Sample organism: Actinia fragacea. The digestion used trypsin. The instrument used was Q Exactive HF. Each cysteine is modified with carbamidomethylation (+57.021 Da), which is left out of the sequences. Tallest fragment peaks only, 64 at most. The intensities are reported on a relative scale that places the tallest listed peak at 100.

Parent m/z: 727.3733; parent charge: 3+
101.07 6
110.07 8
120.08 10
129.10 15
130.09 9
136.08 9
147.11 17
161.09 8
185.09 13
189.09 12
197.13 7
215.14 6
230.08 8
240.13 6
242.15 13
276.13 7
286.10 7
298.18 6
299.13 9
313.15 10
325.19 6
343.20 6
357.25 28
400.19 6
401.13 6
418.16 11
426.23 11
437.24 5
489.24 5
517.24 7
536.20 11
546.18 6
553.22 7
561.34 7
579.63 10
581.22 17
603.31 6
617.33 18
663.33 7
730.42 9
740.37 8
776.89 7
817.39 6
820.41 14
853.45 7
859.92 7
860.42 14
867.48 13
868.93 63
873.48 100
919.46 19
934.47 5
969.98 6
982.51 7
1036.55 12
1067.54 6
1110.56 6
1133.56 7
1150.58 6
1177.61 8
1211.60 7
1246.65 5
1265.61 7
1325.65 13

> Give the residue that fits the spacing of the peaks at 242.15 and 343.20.
Gap 101.05: threonine (T), residue mass 101.05.

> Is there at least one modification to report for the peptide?
No, none to report.

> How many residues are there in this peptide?
20 amino acid residues.

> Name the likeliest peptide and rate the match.
GALTTPSNINTQDHLSLNQR (0.99)

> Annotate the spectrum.
a2 101.07
immonium H 110.07
b3 242.15
internal-PSN 299.13
b4-H2O 325.19
b4 343.20
y3-NH3 400.19
b5-H2O 426.23
y5 617.33
y11^2 663.33
y6 730.42
y13^2 776.89
b16-NH3^2 817.39
y14^2 820.41
y15-H2O^2 859.92
y15-NH3^2 860.42
y7 867.48
y15^2 868.93
y16^2 919.46
y17^2 969.98
y8 982.51
y9 1110.56
y10 1211.60
y11 1325.65